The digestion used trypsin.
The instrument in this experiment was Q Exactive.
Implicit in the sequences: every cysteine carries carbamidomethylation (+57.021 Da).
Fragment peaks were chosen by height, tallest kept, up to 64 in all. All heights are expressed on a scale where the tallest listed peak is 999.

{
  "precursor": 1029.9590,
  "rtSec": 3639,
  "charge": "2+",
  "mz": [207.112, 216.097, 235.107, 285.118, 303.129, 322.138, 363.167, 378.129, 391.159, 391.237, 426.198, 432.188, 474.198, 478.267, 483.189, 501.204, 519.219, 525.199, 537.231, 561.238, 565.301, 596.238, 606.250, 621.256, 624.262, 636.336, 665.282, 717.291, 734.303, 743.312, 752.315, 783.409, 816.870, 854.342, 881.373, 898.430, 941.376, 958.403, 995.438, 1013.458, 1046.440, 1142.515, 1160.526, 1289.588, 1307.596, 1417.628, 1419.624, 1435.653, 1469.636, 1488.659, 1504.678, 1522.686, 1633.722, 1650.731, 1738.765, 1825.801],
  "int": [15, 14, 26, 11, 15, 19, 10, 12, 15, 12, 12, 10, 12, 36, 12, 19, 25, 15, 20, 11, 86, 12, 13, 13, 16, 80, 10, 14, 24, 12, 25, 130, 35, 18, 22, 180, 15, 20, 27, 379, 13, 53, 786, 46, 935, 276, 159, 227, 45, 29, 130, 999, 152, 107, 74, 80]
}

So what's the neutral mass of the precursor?
Computed: 2057.903 Da. Method: (m/z − 1.00728) × 2.

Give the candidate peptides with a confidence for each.
YASSQSQFFDDFASSMIK, probability 99%

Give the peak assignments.
- y3, 391.24
- y4, 478.27
- y5, 565.30
- y6, 636.34
- y7, 783.41
- y8, 898.43
- y9, 1013.46
- y10, 1160.53
- y11, 1307.60
- y12, 1435.65
- y13, 1522.69
- y14, 1650.73
- b2, 235.11
- b3, 322.14
- b5, 537.23
- b6, 624.26
- b7, 752.32
- y9-H2O, 995.44
- y10-H2O, 1142.52
- y11-H2O, 1289.59
- y13-H2O, 1504.68
- y14-NH3, 1633.72
- y14-H2O^2, 816.87
- b4-H2O, 391.16
- b5-H2O, 519.22
- b6-H2O, 606.25
- b7-H2O, 734.30
- b8-H2O, 881.37
- a2, 207.11
- int(SQ), 216.10
- int(SSQ-H2O), 285.12
- int(SSQ), 303.13
- int(SQF), 363.17
- int(FDD), 378.13
- int(FFDD), 525.20

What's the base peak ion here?
You are looking at y13 at m/z 1522.686, which corresponds to the last 13 residues (SQFFDDFASSMIK), charge 1+.

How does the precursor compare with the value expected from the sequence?
Error in ppm: -0.3 (calculated m/z 1029.9593).

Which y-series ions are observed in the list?
y3, y4, y5, y6, y7, y8, y9, y10, y11, y12, y13 and y14.